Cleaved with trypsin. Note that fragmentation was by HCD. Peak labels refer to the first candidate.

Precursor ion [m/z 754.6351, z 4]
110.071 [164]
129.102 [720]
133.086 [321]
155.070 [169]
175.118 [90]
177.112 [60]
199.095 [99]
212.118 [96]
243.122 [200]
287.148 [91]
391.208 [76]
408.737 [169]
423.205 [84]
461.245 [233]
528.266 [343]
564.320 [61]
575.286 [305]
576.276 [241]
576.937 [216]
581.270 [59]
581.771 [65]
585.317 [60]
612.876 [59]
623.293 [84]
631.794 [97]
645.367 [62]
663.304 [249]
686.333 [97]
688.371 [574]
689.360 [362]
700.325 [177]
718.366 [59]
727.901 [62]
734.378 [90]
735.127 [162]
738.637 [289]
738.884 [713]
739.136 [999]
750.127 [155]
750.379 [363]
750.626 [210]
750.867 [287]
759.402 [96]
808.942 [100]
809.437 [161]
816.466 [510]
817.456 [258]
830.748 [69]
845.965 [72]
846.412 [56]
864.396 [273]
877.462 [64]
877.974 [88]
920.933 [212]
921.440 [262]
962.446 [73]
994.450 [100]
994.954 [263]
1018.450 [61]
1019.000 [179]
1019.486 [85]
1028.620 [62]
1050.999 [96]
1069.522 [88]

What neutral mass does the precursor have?
The m/z less the proton mass (1.00728), all multiplied by 4, is 3014.511 Da.

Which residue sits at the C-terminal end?
The residue is arginine (R).

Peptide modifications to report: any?
Yes, this peptide has oxidation on M17.

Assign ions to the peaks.
175.118 (y1 +R) | 461.245 (y4 +SQA) | 575.286 (y5 +N) | 688.371 (y6 +L) | 816.466 (y7 +K) | 408.737 (y7²⁺) | 1028.620 (y9 +LV) | 759.402 (y13²⁺) | 808.942 (y14²⁺ +V) | 877.462 (y15²⁺ +H) | 585.317 (y15³⁺) | 391.208 (b3 +SFR) | 528.266 (b4 +H) | 423.205 (b7²⁺ +PGY) | 581.270 (b10²⁺ +STQ) | 631.794 (b11²⁺ +T) | 700.325 (b12²⁺ +H) | 864.396 (b15²⁺ +VND) | 920.933 (b16²⁺ +L) | 994.450 (b17²⁺ +M(ox)) | 663.304 (b17³⁺) | 1050.999 (b18²⁺ +L) | 623.293 (b11-NH3²⁺) | 738.637 (parent-CH4SO⁴⁺) | 750.127 (parent-H2O⁴⁺) | 750.379 (parent-NH3⁴⁺) | 110.071 (Imm-H) | 581.771 (b10²⁺ 13C) | 738.884 (parent-CH4SO⁴⁺ 13C) | 739.136 (parent-CH4SO⁴⁺ 13C2) | 750.626 (parent-NH3⁴⁺ 13C) | 809.437 (y14²⁺ 13C) | 921.440 (b16²⁺ 13C)

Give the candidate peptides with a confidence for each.
SFRHPGYSTQTHVNDLM(ox)LVKLNSQAR (confident, 99%)

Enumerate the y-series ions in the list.
y1, y4, y5, y6, y7, y9, y13, y14 and y15.

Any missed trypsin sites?
2 missed, following R3 and K20.